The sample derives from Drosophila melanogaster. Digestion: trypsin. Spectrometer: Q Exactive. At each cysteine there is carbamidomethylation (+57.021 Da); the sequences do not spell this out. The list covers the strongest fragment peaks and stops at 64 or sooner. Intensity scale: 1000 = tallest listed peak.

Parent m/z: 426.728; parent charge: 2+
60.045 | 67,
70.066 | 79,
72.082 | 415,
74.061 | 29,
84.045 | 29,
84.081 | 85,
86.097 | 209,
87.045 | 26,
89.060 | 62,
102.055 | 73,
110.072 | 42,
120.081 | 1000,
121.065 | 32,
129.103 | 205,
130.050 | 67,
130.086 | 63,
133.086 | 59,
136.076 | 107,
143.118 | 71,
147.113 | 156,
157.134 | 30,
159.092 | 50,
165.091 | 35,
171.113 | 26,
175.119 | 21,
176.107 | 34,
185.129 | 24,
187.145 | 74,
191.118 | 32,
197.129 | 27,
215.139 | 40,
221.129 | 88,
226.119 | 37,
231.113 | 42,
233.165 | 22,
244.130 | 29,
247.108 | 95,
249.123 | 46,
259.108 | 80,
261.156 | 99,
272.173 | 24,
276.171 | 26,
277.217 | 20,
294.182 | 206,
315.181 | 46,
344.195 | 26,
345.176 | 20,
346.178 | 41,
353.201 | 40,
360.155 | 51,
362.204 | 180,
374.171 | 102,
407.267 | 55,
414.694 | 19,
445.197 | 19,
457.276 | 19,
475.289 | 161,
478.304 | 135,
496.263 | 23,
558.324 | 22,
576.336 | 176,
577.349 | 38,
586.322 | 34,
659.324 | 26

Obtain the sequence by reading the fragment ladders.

The precursor at m/z 426.728 with charge 2+ has a neutral mass of 851.441 Da.

y ions, from the C-terminus, starting at water plus a proton (19.018):
y1 147.113: +128.095 = K
y2 261.156: +114.043 = N
y3 362.204: +101.048 = T
y4 475.289: +113.085 = L/I
y5 576.336: +101.047 = T
Final y -> MH+: 276.11 = a mass that would fit E + F

Result: <276.11>TLTNK, incomplete where a mass is shown. Any L could be I.

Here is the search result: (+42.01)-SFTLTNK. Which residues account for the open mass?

276.11 = (+42.01)-SF (calculated 276.111)
Its calculated mass is 851.439 Da, and the precursor gives 851.441.

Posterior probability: 99%
Explained peaks: 147.113 is y1 | 261.156 is y2 | 362.204 is y3 | 475.289 is y4 | 576.336 is y5 | 130.050 is b1 | 129.103 is y1-H2O | 130.086 is y1-NH3 | 244.130 is y2-NH3 | 344.195 is y3-H2O | 345.176 is y3-NH3 | 457.276 is y4-H2O | 558.324 is y5-H2O | 353.201 is y6-H2O++ | 259.108 is b2-H2O | 360.155 is b3-H2O | 102.055 is a1 | 249.123 is a2 | 187.145 is internal TL-CO | 197.129 is internal TL-H2O | 215.139 is internal TL | 60.045 is S immonium | 74.061 is T immonium | 84.081 is K-NH3 immonium | 86.097 is L/I immonium | 120.081 is F immonium